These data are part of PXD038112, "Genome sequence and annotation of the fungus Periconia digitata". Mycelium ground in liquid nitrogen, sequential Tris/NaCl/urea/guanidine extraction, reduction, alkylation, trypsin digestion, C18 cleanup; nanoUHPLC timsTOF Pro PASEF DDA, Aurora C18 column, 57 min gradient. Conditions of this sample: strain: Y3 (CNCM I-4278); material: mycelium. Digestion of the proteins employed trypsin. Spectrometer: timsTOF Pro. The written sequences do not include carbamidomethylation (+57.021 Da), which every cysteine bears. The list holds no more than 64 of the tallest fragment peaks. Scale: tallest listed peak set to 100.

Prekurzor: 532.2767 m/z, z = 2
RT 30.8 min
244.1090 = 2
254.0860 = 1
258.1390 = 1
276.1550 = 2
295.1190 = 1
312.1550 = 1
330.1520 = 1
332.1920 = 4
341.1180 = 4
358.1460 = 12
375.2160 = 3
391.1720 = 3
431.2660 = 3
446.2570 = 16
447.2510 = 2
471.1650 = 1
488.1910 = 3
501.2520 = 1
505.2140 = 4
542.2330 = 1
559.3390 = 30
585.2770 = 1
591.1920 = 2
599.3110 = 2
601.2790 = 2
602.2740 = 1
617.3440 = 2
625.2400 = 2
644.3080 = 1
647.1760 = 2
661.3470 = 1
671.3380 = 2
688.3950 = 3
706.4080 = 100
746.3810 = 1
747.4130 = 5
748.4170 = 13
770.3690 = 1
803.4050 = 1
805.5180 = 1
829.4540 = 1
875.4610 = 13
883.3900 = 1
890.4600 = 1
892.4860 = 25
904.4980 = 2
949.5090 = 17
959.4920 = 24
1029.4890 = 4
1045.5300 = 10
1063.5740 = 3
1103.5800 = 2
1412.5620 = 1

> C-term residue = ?
The residue is lysine (K).

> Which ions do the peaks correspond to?
| m/z | ion |
|---|---|
| 258.1390 | y2-H2O |
| 276.1550 | y2 |
| 330.1520 | a3 |
| 332.1920 | internal FIA |
| 341.1180 | b3-NH3 |
| 358.1460 | b3 |
| 375.2160 | y3 |
| 391.1720 | internal GWF |
| 446.2570 | y4 |
| 488.1910 | b4-NH3 |
| 505.2140 | b4 |
| 559.3390 | y5 |
| 601.2790 | b5-NH3 |
| 688.3950 | y6-H2O |
| 706.4080 | y6 |
| 875.4610 | y7-NH3 |
| 892.4860 | y7 |
| 949.5090 | y8 |

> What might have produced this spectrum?
NGWFIAVEK
Assignment confidence: 0.99
Other contenders: none found

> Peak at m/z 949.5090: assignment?
The peak at m/z 949.5090 is y8: the last 8 residues (GWFIAVEK), charge 1+.